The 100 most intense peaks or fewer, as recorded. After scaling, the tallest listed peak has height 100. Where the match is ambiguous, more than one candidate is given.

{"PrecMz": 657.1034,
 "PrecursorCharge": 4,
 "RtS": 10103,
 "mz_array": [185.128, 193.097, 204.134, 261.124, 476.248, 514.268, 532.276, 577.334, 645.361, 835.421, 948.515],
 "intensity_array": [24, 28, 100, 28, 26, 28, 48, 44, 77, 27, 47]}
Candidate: PYTVAIAGYALALMNKLEEPYLGK - 0.90
Monoisotopic mass: 2624.3924 Da
Error: -3.0 ppm
Cleavages seen: 6 of 23
Neutral mass: 2624.384 Da
Order not shown by the fragments: P1-Y2, T3-A5, A7-L17, P20-L22, G23-K24
Peaks accounted for:
185.128	int(AI)
204.134	y2
261.124	b2
514.268	b5-H2O
532.276	b5
577.334	y5
645.361	b6
835.421	y7

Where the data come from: Protein digestion was performed with trypsin. The instrument used was Q Exactive Plus.